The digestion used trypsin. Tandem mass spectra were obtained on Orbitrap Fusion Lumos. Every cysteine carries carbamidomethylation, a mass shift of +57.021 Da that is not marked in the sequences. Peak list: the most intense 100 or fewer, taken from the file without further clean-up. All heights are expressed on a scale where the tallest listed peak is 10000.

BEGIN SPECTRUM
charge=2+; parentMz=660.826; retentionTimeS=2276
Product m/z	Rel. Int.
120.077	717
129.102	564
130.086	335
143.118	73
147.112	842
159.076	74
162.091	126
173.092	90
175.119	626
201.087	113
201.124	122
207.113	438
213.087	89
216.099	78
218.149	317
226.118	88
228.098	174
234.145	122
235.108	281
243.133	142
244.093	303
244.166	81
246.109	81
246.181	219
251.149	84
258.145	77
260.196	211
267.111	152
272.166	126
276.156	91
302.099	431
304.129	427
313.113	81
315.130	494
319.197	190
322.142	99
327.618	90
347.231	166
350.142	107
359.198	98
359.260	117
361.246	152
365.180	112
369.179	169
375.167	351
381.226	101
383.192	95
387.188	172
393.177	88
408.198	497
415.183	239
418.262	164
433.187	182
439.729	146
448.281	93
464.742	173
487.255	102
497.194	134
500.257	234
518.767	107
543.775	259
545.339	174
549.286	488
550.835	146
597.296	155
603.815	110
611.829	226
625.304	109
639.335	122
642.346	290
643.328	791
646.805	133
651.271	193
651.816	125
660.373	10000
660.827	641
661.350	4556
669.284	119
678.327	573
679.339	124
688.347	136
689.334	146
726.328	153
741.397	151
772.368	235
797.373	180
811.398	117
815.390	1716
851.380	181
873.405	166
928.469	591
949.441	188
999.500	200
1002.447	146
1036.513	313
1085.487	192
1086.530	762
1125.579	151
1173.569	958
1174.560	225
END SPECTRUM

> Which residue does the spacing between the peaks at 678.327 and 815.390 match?
The spacing of 137.063 matches histidine (H), whose residue mass is 137.059.

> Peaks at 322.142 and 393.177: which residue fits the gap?
The spacing comes out at 71.035. That corresponds to alanine (A), residue mass 71.037.

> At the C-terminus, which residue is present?
The residue is lysine (K).

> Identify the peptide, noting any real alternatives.
FSSALHETETAK (0.99)

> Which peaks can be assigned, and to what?
129.10 = y(1)-H2O+, 130.09 = y(1)-NH3+, 147.11 = y(1)+, 159.08 = internal SA, 173.09 = internal TA, 201.12 = y(2)-NH3+, 207.11 = a(2)+, 218.15 = y(2)+, 228.10 = internal SSA-H2O, 235.11 = b(2)+, 246.11 = internal SSA, 251.15 = internal LH, 304.13 = b(3)-H2O+, 319.20 = y(3)+, 322.14 = b(3)+, 365.18 = a(4)+, 375.17 = b(4)-H2O+, 393.18 = b(4)+, 408.20 = y(7)++, 464.74 = y(8)++, 500.26 = y(9)++, 543.78 = y(10)++, 549.29 = y(5)+, 625.30 = b(6)-H2O+, 643.33 = b(6)+, 651.82 = prec-H2O++, 660.83 = prec++, 678.33 = y(6)+, 772.37 = b(7)+, 797.37 = y(7)-H2O+, 815.39 = y(7)+, 873.41 = b(8)+, 928.47 = y(8)+, 999.50 = y(9)+, 1002.45 = b(9)+, 1085.49 = b(10)-H2O+, 1086.53 = y(10)+, 1173.57 = y(11)+

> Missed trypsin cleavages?
No, none.

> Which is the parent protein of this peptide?
Dehydrogenase/reductase SDR family member 4 (g.16369, A0A1B6F9X4, Cuerna arida), residues 232 to 243.

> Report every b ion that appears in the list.
b2, b3, b4, b6, b7, b8 and b9.